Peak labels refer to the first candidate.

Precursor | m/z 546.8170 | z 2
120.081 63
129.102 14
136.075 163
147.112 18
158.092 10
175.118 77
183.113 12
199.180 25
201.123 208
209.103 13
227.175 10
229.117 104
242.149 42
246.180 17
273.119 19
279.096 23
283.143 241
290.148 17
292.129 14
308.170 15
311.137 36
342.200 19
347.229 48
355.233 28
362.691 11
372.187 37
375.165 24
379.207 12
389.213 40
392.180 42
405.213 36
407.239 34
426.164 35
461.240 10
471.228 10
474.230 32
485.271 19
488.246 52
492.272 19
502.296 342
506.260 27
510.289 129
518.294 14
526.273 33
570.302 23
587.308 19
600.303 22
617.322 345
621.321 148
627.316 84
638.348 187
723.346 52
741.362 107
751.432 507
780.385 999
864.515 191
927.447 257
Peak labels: y_1 +K = 147.112 | y_2 +V = 246.180 | y_3 +T = 347.229 | y_4 +Y = 510.289 | y_5 +Q = 638.348 | y_6 +I = 751.432 | y_7 +I = 864.515 | b_2 +DL = 229.117 | b_3 +I = 342.200 | y_1-18 = 129.102 | y_5-17 = 621.321 | a_2 = 201.123 | IIQ internal = 355.233 | IQY internal = 405.213 | IQYT internal = 506.260 | IIQY internal = 518.294 | imm. Y = 136.075
Sequence: DLIIQYTVK
ID confidence: 99%
Mods: none
Formula: C51H85N11O15
Calculated mass: 1091.6227 Da
Precursor error: -2.9 ppm
Explained intensity: 36%
Bonds covered: 7 of 8
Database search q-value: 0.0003
Probably mixed in: YFYDIVDR, charge 2, m/z 545.76; its peaks: y_1 = 175.118 | b_2 = 311.137 | y_3 = 389.213 | y_4 = 502.296 | y_5 = 617.322 | y_6 = 780.385 | y_7 = 927.447

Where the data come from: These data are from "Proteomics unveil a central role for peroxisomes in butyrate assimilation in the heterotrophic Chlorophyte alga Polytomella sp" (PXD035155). The sample was sourced from Polytomella sp. SAG 198.80. Conditions of this sample: strain: SAG 198.80; material: cells; medium: HBP medium with butyrate (1 gC/L); time: exponential growth phase. The peptides come from proteins digested with trypsin. Note that the instrument was Q Exactive HF.